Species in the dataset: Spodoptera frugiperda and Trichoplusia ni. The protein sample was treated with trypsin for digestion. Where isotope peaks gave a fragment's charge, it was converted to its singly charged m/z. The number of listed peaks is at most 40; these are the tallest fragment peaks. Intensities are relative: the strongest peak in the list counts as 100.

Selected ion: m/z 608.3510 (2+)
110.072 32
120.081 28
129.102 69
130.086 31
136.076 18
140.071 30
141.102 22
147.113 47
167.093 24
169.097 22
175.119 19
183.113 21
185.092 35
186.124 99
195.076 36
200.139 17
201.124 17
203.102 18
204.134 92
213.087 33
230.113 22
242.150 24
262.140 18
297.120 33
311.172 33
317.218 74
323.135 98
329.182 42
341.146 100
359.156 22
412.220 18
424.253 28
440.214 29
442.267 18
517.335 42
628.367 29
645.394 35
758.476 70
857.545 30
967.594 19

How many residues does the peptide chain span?
It has 11 residues.

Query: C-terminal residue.
Residue: lysine (K).

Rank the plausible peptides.
#1 ETQVIQSIIGK (99%)

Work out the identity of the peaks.
y1-H2O (129.102), y1-NH3 (130.086), y1 (147.113), SI-H2O internal (183.113), y2-H2O (186.124), SI internal (201.124), a2 (203.102), y2 (204.134), b2-H2O (213.087), TQ internal (230.113), IQ internal (242.150), TQV-H2O internal (311.172), y3 (317.218), TQV internal (329.182), b3-H2O (341.146), b3 (359.156), b4-H2O (440.214), TQVI internal (442.267), y5 (517.335), y6-NH3 (628.367), y6 (645.394), y7 (758.476), y8 (857.545), y9-H2O (967.594)

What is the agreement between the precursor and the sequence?
Error in ppm: +0.3 (calculated m/z 608.3508).

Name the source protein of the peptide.
Myosin-I heavy chain isoform X1 (LOC118275869, A0A9R0EQR9, Spodoptera frugiperda), residues 1245 to 1255 (not unique: other genes encoding it, 1).